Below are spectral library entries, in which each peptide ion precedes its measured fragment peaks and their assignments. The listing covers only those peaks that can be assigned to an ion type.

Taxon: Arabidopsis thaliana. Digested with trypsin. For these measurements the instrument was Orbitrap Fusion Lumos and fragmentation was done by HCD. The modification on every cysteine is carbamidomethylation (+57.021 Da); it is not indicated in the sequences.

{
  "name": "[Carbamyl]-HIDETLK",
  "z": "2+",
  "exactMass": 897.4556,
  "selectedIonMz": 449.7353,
  "mz": [110.071, 129.103, 130.087, 147.113, 153.077, 181.072, 260.198, 294.157, 346.126, 361.246, 441.223, 490.294, 718.402],
  "RelativeIntensity": [672, 731, 604, 1000, 514, 478, 255, 110, 113, 152, 922, 220, 583],
  "assignment": ["immonium H", "y1-H2O+", "y1-NH3+", "y1+", "a1+", "b1+", "y2+", "b2+", "DET internal", "y3+", "p-NH3++", "y4+", "y6+"]
}
Conf.: highly likely